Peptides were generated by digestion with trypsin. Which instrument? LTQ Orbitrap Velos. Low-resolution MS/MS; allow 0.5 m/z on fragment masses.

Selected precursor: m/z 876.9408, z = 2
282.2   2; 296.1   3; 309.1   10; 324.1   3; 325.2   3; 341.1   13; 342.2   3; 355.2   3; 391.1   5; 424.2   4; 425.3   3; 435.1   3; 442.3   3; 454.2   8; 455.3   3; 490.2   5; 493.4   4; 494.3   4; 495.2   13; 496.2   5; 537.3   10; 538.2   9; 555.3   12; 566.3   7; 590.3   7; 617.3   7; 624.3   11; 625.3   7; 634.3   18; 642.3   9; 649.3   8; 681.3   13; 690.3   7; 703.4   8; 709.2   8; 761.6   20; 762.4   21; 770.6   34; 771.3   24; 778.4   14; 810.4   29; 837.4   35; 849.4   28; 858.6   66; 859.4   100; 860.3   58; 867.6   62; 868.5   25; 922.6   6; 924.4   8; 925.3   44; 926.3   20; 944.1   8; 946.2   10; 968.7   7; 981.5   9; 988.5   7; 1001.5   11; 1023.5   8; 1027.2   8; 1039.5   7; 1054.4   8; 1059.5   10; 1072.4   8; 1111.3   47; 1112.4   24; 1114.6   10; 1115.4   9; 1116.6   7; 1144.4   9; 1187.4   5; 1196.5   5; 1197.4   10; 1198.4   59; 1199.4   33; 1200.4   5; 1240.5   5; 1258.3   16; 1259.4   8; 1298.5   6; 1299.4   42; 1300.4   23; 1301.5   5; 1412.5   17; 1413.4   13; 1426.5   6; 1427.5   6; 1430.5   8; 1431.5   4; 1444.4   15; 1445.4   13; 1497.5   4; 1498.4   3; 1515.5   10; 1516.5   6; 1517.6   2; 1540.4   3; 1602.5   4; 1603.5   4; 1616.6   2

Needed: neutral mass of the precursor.
The m/z less the proton mass (1.00728), all multiplied by 2, is 1751.867 Da.

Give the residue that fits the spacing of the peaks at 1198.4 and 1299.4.
The residue matching the gap of 101.0 is threonine (T), residue mass 101.0.

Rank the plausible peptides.
VLQLTSWDEDAWASK(+4), high, 99%

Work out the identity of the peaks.
m/z 309.1: y3+
m/z 324.1: b3-NH3+
m/z 341.1: b3+
m/z 454.2: b4+
m/z 455.3: b4+ 13C
m/z 495.2: y4+
m/z 496.2: y4+ 13C
m/z 537.3: b5-H2O+
m/z 555.3: b5+
m/z 566.3: y5+
m/z 624.3: b6-H2O+
m/z 642.3: b6+
m/z 681.3: y6+
m/z 770.6: y13++
m/z 810.4: y7+ or b7-H2O+
m/z 867.6: precursor-H2O++
m/z 925.3: y8+
m/z 1054.4: b9-H2O+
m/z 1072.4: b9+
m/z 1111.3: y9+
m/z 1112.4: y9+ 13C
m/z 1187.4: b10+
m/z 1198.4: y10+
m/z 1199.4: y10+ 13C
m/z 1240.5: b11-H2O+
m/z 1258.3: b11+
m/z 1259.4: b11+ 13C
m/z 1299.4: y11+
m/z 1300.4: y11+ 13C
m/z 1412.5: y12+
m/z 1413.4: y12+ 13C
m/z 1426.5: b12-H2O+
m/z 1444.4: b12+
m/z 1445.4: b12+ 13C
m/z 1497.5: b13-H2O+
m/z 1515.5: b13+
m/z 1516.5: b13+ 13C
m/z 1602.5: b14+
m/z 1603.5: b14+ 13C